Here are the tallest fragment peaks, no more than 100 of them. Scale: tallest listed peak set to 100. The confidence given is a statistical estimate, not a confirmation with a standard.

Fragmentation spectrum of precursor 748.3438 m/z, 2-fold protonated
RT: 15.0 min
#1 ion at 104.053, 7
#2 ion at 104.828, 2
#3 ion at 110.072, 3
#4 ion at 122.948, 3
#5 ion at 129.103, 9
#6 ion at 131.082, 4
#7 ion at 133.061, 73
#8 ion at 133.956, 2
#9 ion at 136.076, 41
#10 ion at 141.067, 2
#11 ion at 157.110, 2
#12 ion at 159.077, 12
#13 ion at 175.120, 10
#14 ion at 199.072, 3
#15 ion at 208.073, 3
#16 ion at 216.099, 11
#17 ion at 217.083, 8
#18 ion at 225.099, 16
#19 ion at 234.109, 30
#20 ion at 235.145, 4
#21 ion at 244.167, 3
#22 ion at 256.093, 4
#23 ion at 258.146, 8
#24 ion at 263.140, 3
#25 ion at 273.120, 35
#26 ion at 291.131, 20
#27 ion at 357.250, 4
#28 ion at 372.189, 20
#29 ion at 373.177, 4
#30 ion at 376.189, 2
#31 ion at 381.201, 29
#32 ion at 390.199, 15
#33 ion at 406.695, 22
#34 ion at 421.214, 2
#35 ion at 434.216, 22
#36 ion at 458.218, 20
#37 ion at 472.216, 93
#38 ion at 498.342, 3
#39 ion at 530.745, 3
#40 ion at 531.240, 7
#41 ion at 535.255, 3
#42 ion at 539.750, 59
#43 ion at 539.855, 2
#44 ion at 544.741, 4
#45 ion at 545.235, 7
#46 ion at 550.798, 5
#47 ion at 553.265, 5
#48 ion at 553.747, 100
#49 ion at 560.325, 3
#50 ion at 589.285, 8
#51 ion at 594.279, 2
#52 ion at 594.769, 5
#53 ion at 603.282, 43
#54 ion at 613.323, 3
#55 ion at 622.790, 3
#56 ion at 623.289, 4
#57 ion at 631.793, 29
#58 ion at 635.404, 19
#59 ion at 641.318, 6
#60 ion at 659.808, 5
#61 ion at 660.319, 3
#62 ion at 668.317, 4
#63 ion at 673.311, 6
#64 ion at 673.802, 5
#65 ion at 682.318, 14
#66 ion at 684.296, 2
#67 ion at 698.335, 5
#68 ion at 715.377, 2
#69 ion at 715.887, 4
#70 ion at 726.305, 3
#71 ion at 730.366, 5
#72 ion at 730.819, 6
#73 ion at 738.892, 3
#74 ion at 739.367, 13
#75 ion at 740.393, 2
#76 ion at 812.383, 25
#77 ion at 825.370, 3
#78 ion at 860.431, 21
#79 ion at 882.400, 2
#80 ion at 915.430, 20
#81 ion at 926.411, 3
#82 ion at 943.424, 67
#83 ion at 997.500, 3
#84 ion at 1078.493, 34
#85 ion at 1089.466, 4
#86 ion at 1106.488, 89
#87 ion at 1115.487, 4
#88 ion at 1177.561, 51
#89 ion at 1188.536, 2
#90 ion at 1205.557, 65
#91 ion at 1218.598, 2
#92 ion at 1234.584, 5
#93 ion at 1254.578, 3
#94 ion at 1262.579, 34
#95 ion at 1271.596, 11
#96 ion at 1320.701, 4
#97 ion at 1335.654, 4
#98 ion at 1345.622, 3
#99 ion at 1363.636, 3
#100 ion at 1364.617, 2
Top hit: SHRPYGNMYVGTN (99%)
Mods: none
Formula: C64H94N20O20S
Calculated mass: 1494.6674 Da
Share of listed intensity explained: 79%
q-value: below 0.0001
Residues the ladder does not order: S1-H2, P4-Y5
Annotation: b9^2 at 553.747, b8^2 at 472.216, b9 at 1106.488, y1 at 133.061, b8 at 943.424, b10 at 1205.557, a10 at 1177.561, b10^2 at 603.282, immonium Y at 136.076, y3-H2O at 273.120, a9 at 1078.493, b11 at 1262.579, y2 at 234.109, b3 at 381.201, b11^2 at 631.793, b7 at 812.383, b7^2 at 406.695, a8 at 915.430, y3 at 291.131, y4-H2O at 372.189, b2 at 225.099, y4 at 390.199, b12^2 at 682.318, int. GT at 159.077, y2-H2O at 216.099, y11 at 1271.596, int. VGT at 258.146, y2-NH3 at 217.083, b9-NH3^2 at 545.235, immonium M at 104.053, b5 at 641.318, b12-H2O^2 at 673.311, b6 at 698.335, a11 at 1234.584, b10-NH3^2 at 594.769, b12-NH3^2 at 673.802, y5 at 553.265, b9-NH3 at 1089.466, y10 at 1115.487, b9-H2O^2 at 544.741, y4-NH3 at 373.177, int. YV-CO at 235.145, int. GT-CO at 131.082, immonium H at 110.072, int. YV at 263.140, b12 at 1363.636, y5-H2O at 535.255, b12-H2O at 1345.622, b11-H2O^2 at 622.790, a5 at 613.323, b10-H2O^2 at 594.279, int. GT-H2O at 141.067, b10-NH3 at 1188.536

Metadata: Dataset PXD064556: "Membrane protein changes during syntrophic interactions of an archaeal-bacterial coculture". Species listed for the study: Nitratidesulfovibrio vulgaris str. Hildenborough and Methanococcus maripaludis S2. The sample was digested using trypsin. Data were collected with HCD fragmentation on Orbitrap Exploris 480.